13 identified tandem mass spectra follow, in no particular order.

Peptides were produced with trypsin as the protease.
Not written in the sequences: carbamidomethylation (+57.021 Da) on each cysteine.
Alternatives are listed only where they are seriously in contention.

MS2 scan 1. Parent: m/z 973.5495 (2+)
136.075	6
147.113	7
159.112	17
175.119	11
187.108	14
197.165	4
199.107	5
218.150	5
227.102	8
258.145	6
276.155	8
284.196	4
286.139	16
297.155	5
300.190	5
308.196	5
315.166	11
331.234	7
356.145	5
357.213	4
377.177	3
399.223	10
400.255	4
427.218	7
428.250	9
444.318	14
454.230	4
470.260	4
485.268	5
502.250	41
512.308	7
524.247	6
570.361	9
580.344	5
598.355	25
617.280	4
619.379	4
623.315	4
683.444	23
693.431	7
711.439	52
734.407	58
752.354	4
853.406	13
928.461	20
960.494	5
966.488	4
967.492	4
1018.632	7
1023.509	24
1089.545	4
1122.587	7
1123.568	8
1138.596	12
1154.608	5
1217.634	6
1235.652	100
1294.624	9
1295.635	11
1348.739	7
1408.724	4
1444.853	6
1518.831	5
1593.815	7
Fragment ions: 147.113 [y1]; 276.155 [y2]; 502.250 [y4]; 617.280 [y5]; 928.461 [y8]; 1138.596 [y10]; 1235.652 [y11]; 1348.739 [y12]; 1518.831 [y14]; 315.166 [b3]; 428.250 [b4]; 485.268 [b5]; 598.355 [b6]; 711.439 [b7]; 1018.632 [b10]; 258.145 [y2-H2O]; 1217.634 [y11-H2O]; 297.155 [b3-H2O]; 580.344 [b6-H2O]; 693.431 [b7-H2O]; 400.255 [a4]; 570.361 [a6]; 683.444 [a7]; 199.107 [internal PT]; 227.102 [internal PE]; 284.196 [internal IGL]; 286.139 [internal DIG]; 308.196 [internal LPP]; 356.145 [internal PEE]; 399.223 [internal DIGL]; 427.218 [internal PTLD]; 619.379 [internal PPLPTL]
Candidate: KADIGLLPPLPTLDPEEK
Estimated confidence: 99%

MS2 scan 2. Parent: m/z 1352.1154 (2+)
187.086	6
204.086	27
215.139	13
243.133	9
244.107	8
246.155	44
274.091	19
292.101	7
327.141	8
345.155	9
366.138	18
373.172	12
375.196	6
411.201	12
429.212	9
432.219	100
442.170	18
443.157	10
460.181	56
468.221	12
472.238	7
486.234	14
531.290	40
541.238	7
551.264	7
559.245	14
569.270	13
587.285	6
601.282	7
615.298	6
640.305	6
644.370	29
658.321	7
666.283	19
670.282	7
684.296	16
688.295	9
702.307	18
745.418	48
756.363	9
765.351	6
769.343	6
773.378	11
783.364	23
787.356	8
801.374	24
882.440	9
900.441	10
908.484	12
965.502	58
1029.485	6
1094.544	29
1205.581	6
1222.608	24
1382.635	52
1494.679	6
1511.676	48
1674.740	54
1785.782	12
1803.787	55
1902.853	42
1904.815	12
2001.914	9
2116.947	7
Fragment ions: 246.155 [y2]; 375.196 [y3]; 432.219 [y4]; 531.290 [y5]; 644.370 [y6]; 745.418 [y7]; 908.484 [y8]; 965.502 [y9]; 1094.544 [y10]; 1222.608 [y11]; 1382.635 [y12]; 1511.676 [y13]; 1674.740 [y14]; 1803.787 [y15]; 1902.853 [y16]; 2001.914 [y17]; 2116.947 [y18]; 243.133 [b2]; 429.212 [b3]; 486.234 [b4]; 587.285 [b5]; 702.307 [b6]; 801.374 [b7]; 900.441 [b8]; 1029.485 [b9]; 1205.581 [y11-NH3]; 1785.782 [y15-H2O]; 411.201 [b3-H2O]; 468.221 [b4-H2O]; 569.270 [b5-H2O]; 684.296 [b6-H2O]; 783.364 [b7-H2O]; 882.440 [b8-H2O]; 215.139 [a2]; 773.378 [a7]; 244.107 [internal WG]; 345.155 [internal WGT]; 373.172 [internal GTDV]; 460.181 [internal WGTD]
Candidate: EIWGTDVVEYECQEGYTLVGEAR
Estimated confidence: 99%

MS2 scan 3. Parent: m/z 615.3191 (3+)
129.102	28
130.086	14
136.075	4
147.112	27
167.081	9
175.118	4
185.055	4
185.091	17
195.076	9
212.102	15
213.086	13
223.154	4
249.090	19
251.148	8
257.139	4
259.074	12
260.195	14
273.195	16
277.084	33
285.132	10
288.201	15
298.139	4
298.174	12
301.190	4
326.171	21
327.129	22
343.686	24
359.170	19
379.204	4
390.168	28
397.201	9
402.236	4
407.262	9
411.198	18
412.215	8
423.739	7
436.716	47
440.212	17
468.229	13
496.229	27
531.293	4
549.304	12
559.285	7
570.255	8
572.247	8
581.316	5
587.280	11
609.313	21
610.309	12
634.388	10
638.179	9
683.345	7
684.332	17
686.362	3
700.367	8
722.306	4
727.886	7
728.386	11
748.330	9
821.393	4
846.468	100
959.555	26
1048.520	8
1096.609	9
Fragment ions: 147.112 [y1]; 260.195 [y2]; 407.262 [y3]; 634.388 [y5]; 846.468 [y7]; 423.739 [y7^2]; 959.555 [y8]; 1096.609 [y9]; 727.886 [y12^2]; 277.084 [b2]; 390.168 [b3]; 748.330 [b6]; 129.102 [y1-H2O]; 130.086 [y1-NH3]; 213.086 [b2-CH4SO]; 259.074 [b2-H2O]; 326.171 [b3-CH4SO]; 684.332 [b6-CH4SO]; 821.393 [b7-CH4SO]; 249.090 [a2]; 609.313 [parent-H2O^3]; 327.129 [internal PDN]; 359.170 [internal PNF]; 440.212 [internal IPDN]; 496.229 [internal PNFH]; 587.280 [internal PDNLF]; 700.367 [internal PDNLFL]; 728.386 [y12^2 M+1]
Candidate: M(ox)ELPNFHIPDNLFLK
Estimated confidence: 99%

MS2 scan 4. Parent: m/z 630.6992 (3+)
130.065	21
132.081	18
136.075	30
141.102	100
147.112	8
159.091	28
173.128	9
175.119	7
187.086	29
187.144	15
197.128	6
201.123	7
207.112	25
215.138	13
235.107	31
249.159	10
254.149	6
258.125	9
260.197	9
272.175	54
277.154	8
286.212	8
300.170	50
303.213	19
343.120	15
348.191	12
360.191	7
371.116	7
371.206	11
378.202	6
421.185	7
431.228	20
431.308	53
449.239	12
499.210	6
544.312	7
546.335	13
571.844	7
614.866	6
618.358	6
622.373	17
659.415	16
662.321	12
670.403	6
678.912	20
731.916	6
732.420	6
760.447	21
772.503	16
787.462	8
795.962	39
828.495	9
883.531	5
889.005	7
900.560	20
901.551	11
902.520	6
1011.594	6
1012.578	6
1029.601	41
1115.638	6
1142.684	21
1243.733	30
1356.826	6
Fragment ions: 147.112 [y1]; 303.213 [y2]; 431.308 [y3]; 546.335 [y4]; 659.415 [y5]; 772.503 [y6]; 900.560 [y7]; 1029.601 [y8]; 1142.684 [y9]; 571.844 [y9^2]; 1243.733 [y10]; 622.373 [y10^2]; 1356.826 [y11]; 678.912 [y11^2]; 760.447 [y12^2]; 795.962 [y13^2]; 889.005 [y14^2]; 300.170 [b2]; 371.206 [b3]; 883.531 [y7-NH3]; 1011.594 [y8-H2O]; 1012.578 [y8-NH3]; 670.403 [y11-NH3^2]; 272.175 [a2]; 187.144 [internal LT-CO]; 197.128 [internal LT-H2O]; 207.112 [internal AY-CO]; 215.138 [internal LT]; 235.107 [internal AY]; 249.159 [internal YL-CO]; 258.125 [internal WA]; 277.154 [internal YL]; 348.191 [internal AYL]; 360.191 [internal YLT-H2O]; 378.202 [internal YLT]; 421.185 [internal WAY]; 449.239 [internal AYLT]; 136.075 [imm(Y)]; 159.091 [imm(W)]
Candidate: LWAYLTIEQLLDKRK
Estimated confidence: 99%

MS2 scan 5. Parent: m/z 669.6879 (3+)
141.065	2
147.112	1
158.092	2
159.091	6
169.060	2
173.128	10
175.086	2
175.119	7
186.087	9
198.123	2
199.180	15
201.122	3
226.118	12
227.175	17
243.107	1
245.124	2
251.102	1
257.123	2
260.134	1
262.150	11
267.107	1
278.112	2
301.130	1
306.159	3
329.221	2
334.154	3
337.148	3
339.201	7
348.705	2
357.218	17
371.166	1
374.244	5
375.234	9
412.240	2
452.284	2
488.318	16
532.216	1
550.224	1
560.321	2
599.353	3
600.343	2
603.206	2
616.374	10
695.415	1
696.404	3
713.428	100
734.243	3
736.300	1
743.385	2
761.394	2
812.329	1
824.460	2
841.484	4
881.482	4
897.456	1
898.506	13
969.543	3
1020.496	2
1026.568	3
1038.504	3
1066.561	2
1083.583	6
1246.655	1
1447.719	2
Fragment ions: 175.119 [y1]; 262.150 [y2]; 375.234 [y3]; 488.318 [y4]; 616.374 [y5]; 713.428 [y6]; 357.218 [y6^2]; 841.484 [y7]; 898.506 [y8]; 969.543 [y9]; 1026.568 [y10]; 1083.583 [y11]; 1246.655 [y12]; 1447.719 [y15]; 227.175 [b2]; 374.244 [b3]; 560.321 [b4]; 761.394 [b7]; 1038.504 [b10]; 158.092 [y1-NH3]; 245.124 [y2-NH3]; 599.353 [y5-NH3]; 695.415 [y6-H2O]; 696.404 [y6-NH3]; 348.705 [y6-NH3^2]; 824.460 [y7-NH3]; 412.240 [y7-H2O^2]; 881.482 [y8-NH3]; 1066.561 [y11-NH3]; 743.385 [b7-H2O]; 1020.496 [b10-H2O]; 199.180 [a2]; 173.128 [internal IS-CO]; 186.087 [internal GQ]; 198.123 [internal QP-CO]; 201.122 [internal IS]; 226.118 [internal QP]; 243.107 [internal GGAG]; 251.102 [internal SY]; 257.123 [internal AGQ]; 278.112 [internal YGG]; 301.130 [internal WGG]; 306.159 [internal FW-CO]; 334.154 [internal FW]; 339.201 [internal PQL]; 452.284 [internal PQLI]; 159.091 [imm(W)]
Candidate: LLFWGGSYGGAGQPQLISR
Estimated confidence: 99%

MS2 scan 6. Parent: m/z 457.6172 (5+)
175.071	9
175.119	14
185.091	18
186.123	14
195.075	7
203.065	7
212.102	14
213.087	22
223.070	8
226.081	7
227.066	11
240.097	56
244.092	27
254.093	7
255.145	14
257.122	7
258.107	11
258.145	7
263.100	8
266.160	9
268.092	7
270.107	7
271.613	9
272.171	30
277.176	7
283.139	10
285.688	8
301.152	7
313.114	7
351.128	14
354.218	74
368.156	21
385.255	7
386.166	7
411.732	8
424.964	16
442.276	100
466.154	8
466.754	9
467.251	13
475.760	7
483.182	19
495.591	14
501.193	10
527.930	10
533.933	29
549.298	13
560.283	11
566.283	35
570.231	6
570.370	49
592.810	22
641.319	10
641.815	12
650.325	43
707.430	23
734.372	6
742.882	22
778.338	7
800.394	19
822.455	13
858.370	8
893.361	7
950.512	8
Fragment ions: 175.119 [y1]; 272.171 [y2]; 385.255 [y3]; 442.276 [y4]; 570.370 [y5]; 285.688 [y5^2]; 707.430 [y6]; 354.218 [y6^2]; 822.455 [y7]; 411.732 [y7^2]; 950.512 [y8]; 475.760 [y8^2]; 549.298 [y9^2]; 592.810 [y10^2]; 650.325 [y11^2]; 742.882 [y13^2]; 495.591 [y13^3]; 800.394 [y14^2]; 533.933 [y14^3]; 566.283 [y15^3]; 258.107 [b2]; 386.166 [b3]; 501.193 [b4]; 255.145 [y2-NH3]; 277.176 [y5-NH3^2]; 466.754 [y8-H2O^2]; 467.251 [y8-NH3^2]; 641.319 [y11-H2O^2]; 641.815 [y11-NH3^2]; 734.372 [y13-NH3^2]; 240.097 [b2-H2O]; 368.156 [b3-H2O]; 483.182 [b4-H2O]; 175.071 [internal DS-CO]; 185.091 [internal SP]; 186.123 [internal GK]; 203.065 [internal DS]; 213.087 [internal PD]; 244.092 [internal QD]; 257.122 [internal QQ]; 266.160 [internal HK]; 270.107 [internal PDG]; 301.152 [internal DGK]
Candidate: EQQDSPDGKDSFQDHKGLPR
Estimated confidence: 99%

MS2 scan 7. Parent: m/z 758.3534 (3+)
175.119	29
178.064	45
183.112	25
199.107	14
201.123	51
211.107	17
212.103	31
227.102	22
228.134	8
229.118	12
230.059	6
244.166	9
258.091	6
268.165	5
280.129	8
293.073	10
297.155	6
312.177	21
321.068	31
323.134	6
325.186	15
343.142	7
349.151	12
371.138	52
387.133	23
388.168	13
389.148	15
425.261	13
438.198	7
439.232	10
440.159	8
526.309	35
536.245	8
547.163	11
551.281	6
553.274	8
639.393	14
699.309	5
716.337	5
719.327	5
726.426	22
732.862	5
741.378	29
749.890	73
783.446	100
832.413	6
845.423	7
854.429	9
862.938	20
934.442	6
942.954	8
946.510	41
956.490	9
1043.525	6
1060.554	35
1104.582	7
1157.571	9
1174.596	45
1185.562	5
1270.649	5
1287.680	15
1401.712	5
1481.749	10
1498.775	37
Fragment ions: 175.119 [y1]; 312.177 [y2]; 425.261 [y3]; 526.309 [y4]; 639.393 [y5]; 726.426 [y6]; 783.446 [y7]; 946.510 [y8]; 1060.554 [y9]; 1174.596 [y10]; 1287.680 [y11]; 1401.712 [y12]; 1498.775 [y13]; 749.890 [y13^2]; 862.938 [y15^2]; 942.954 [y16^2]; 229.118 [b2]; 389.148 [b3]; 1043.525 [y9-NH3]; 1157.571 [y10-NH3]; 1270.649 [y11-NH3]; 1481.749 [y13-NH3]; 741.378 [y13-NH3^2]; 854.429 [y15-NH3^2]; 934.442 [y16-NH3^2]; 211.107 [b2-H2O]; 371.138 [b3-H2O]; 201.123 [a2]; 199.107 [internal PE-CO]; 212.103 [internal PN]; 227.102 [internal PE]; 228.134 [internal NL]; 258.091 [internal CP]; 293.073 [internal CC-CO]; 321.068 [internal CC]; 325.186 [internal PNL]; 387.133 [internal CPE]; 438.198 [internal PEPN]; 439.232 [internal PNLN]; 547.163 [internal CCPE]; 551.281 [internal PEPNL]; 553.274 [internal PNLNN]; 716.337 [internal PNLNNY]
Candidate: EVCCPEPNLNNYGSITLHR
Estimated confidence: 99%

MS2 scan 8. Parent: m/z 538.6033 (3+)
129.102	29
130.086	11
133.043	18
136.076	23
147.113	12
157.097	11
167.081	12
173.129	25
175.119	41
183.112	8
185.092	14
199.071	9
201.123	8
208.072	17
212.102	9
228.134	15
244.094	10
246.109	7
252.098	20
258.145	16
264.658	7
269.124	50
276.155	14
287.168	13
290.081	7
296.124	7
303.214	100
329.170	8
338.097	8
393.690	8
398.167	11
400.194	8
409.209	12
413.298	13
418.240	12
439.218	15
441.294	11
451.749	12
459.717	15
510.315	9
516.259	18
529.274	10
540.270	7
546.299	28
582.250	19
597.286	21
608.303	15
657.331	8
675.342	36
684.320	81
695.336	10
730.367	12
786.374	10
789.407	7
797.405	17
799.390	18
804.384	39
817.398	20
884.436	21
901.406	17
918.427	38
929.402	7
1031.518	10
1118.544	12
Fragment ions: 147.113 [y1]; 276.155 [y2]; 439.218 [y3]; 540.270 [y4]; 597.286 [y5]; 684.320 [y6]; 797.405 [y7]; 884.436 [y8]; 441.294 [b4]; 730.367 [b6]; 817.398 [b7]; 129.102 [y1-H2O]; 130.086 [y1-NH3]; 258.145 [y2-H2O]; 799.390 [b7-H2O]; 400.194 [b7-H2O^2]; 413.298 [a4]; 789.407 [a7]; 246.109 [internal SGT]; 133.043 [imm(C(cam))]; 136.076 [imm(Y)]
Candidate: RKGVCESISGTYEK
Estimated confidence: 99%

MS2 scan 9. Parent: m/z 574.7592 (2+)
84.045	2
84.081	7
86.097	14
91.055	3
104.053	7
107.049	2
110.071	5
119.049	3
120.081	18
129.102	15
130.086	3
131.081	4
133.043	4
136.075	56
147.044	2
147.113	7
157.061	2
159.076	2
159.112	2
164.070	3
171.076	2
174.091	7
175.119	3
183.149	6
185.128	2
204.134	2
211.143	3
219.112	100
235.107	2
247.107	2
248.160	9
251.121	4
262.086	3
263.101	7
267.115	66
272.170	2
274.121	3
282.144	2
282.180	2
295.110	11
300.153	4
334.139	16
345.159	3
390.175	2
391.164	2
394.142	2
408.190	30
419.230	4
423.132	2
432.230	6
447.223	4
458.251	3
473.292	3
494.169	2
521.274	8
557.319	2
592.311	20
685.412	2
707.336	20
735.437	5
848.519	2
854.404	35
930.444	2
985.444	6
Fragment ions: 147.113 [y1]; 248.160 [y2]; 408.190 [y3]; 521.274 [y4]; 592.311 [y5]; 707.336 [y6]; 854.404 [y7]; 985.444 [y8]; 295.110 [b2]; 129.102 [y1-H2O]; 130.086 [y1-NH3]; 390.175 [y3-H2O]; 391.164 [y3-NH3]; 267.115 [a2]; 185.128 [internal AL]; 235.107 [internal FD-CO]; 262.086 [internal CT]; 263.101 [internal FD]; 274.121 [internal LC]; 300.153 [internal DAL]; 334.139 [internal FDA]; 345.159 [internal ALC]; 394.142 [internal MFD]; 447.223 [internal FDAL]; 84.081 [imm(K-NH3)]; 86.097 [imm(L/I)]; 104.053 [imm(M)]; 120.081 [imm(F)]; 133.043 [imm(C(cam))]; 136.075 [imm(Y)]
Candidate: YMFDALCTK
Estimated confidence: 99%

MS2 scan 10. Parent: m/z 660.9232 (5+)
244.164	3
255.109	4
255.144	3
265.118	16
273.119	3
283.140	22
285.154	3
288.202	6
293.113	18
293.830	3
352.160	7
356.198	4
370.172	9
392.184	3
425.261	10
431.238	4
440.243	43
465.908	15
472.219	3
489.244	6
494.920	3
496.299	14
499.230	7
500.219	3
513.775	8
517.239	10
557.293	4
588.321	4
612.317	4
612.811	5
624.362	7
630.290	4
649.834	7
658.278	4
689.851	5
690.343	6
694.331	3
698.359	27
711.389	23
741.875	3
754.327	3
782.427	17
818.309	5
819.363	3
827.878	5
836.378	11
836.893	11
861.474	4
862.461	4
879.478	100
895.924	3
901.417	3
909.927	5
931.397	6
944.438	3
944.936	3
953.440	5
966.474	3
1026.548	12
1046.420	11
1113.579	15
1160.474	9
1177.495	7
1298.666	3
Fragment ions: 288.202 [y2]; 425.261 [y3]; 496.299 [y4]; 624.362 [y5]; 711.389 [y6]; 356.198 [y6^2]; 782.427 [y7]; 879.478 [y8]; 440.243 [y8^2]; 293.830 [y8^3]; 1026.548 [y9]; 513.775 [y9^2]; 1113.579 [y10]; 557.293 [y10^2]; 1298.666 [y12]; 649.834 [y12^2]; 698.359 [y13^2]; 465.908 [y13^3]; 741.875 [y14^2]; 494.920 [y14^3]; 293.113 [b2]; 392.184 [b3]; 658.278 [b5]; 818.309 [b6]; 931.397 [b7]; 1046.420 [b8]; 1160.474 [b9]; 909.927 [b15^2]; 953.440 [b16^2]; 861.474 [y8-H2O]; 431.238 [y8-H2O^2]; 612.317 [y11-H2O^2]; 612.811 [y11-NH3^2]; 689.851 [y13-NH3^2]; 827.878 [b14-NH3^2]; 901.417 [b15-NH3^2]; 944.438 [b16-H2O^2]; 944.936 [b16-NH3^2]; 265.118 [a2]; 630.290 [a5]; 255.109 [internal GQS-H2O]; 273.119 [internal GQS]; 283.140 [internal PGQ]; 285.154 [internal GLN]; 370.172 [internal SPGQ]; 517.239 [internal PGQSF]
Candidate: YEVEHCLDNKVGLNFSPGQSFPASQAHLR
Estimated confidence: 99%

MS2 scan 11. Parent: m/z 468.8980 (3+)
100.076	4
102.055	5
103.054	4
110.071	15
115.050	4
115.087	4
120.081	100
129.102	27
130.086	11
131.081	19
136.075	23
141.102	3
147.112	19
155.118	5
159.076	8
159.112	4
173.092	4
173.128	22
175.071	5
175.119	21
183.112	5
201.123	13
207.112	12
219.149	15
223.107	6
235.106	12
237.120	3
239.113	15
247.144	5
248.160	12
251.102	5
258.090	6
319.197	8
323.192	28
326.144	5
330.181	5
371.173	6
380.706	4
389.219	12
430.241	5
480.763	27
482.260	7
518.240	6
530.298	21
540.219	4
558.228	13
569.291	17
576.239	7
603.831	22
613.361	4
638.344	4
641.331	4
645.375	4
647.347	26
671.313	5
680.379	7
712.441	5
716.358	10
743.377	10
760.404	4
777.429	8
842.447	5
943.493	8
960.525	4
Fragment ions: 147.112 [y1]; 248.160 [y2]; 319.197 [y3]; 482.260 [y4]; 569.291 [y5]; 716.358 [y6]; 239.113 [b2]; 326.144 [b3]; 576.239 [b5]; 129.102 [y1-H2O]; 130.086 [y1-NH3]; 558.228 [b5-H2O]; 671.313 [b6-H2O]; 110.071 [imm(H)]; 120.081 [imm(F)]; 136.075 [imm(Y)]
Candidate: THSYSIFSYATK
Estimated confidence: 99%

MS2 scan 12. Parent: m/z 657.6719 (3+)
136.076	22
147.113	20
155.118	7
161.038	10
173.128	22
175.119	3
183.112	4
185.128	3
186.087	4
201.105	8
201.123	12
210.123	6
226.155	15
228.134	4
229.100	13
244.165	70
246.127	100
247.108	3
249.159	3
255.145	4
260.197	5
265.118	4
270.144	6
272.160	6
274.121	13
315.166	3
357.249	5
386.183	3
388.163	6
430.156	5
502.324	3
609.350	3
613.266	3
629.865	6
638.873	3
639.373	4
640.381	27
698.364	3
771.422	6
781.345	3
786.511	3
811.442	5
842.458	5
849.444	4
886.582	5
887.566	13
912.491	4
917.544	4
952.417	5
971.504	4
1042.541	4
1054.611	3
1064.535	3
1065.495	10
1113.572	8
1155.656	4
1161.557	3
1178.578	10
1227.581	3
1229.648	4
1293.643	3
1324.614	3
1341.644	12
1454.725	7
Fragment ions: 147.113 [y1]; 244.165 [y2]; 357.249 [y3]; 917.544 [y8]; 1054.611 [y9]; 1155.656 [y10]; 849.444 [y15^2]; 274.121 [b2]; 388.163 [b3]; 613.266 [b11^2]; 226.155 [y2-H2O]; 246.127 [a2]; 186.087 [internal NA]; 228.134 [internal IN]; 430.156 [internal NAED]; 136.076 [imm(Y)]
Candidate: CINAEDITHNGIIYIPK
Estimated confidence: 99%

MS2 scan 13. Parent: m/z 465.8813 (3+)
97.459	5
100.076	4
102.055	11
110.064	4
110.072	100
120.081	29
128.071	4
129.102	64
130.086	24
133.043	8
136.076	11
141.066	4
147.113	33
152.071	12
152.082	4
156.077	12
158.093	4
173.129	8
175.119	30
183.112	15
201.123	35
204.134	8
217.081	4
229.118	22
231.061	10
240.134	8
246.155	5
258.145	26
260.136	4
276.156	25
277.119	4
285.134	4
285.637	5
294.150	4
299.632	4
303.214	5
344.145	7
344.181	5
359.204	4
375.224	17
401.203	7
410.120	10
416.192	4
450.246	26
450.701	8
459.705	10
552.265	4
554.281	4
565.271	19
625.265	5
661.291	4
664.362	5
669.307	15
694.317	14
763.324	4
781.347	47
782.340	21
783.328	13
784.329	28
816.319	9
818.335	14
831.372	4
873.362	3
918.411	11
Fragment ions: 175.119 [y1]; 450.246 [y3]; 565.271 [y4]; 694.317 [y5]; 781.347 [y6]; 918.411 [y7]; 459.705 [y7^2]; 831.372 [b7]; 416.192 [b7^2]; 158.093 [y1-NH3]; 763.324 [y6-H2O]; 450.701 [y7-H2O^2]; 625.265 [y10-H2O^2]; 299.632 [b5-NH3^2]; 102.055 [imm(E)]; 110.072 [imm(H)]; 120.081 [imm(F)]
Candidate: KDSFHSEDFQR
Estimated confidence: 99%